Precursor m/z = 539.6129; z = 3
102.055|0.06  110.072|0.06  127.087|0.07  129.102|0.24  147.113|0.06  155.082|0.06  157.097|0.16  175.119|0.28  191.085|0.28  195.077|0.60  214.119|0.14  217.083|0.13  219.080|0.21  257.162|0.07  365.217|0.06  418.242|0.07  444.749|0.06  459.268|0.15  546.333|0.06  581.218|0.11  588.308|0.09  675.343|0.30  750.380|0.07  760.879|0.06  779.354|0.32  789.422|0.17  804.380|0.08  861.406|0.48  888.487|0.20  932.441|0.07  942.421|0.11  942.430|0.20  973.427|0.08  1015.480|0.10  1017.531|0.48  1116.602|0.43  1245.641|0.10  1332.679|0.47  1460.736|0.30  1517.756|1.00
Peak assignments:
Imm-E	102.055
a2	129.102
b2	157.097
y1	175.119
b3	214.119
int SE	217.083
y3	418.242
y7^2+	444.749
y4	546.333
y14-H2O^2+	750.380
y6	789.422
y7	888.487
y8	1017.531
y9	1116.602
y10	1245.641
y11	1332.679
y13	1460.736
y14	1517.756
Rank 1: VGGASEVEVNEKKDR (very high, 99%)
Modified residues: none
Chemical formula: C66H113N21O26
Theoretical neutral mass: 1615.8166 Da
Precursor mass error: +0.2 ppm
Share of listed intensity explained: 55%
Source protein: Chaperonin HSP60, mitochondrial (HSP60, Q37683)
Precursor neutral mass: 1615.817 Da
Residues whose order the peaks leave open: N10-E11, K13-D14

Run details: Sampled organism(s): Trypanosoma brucei. Sample conditions: material: cells; time: bloodstream form. enzyme=trypsin. MS instrument: Q Exactive. Peaks come from MaxQuant's processed lists, in which most multiply charged fragments are given as 1+.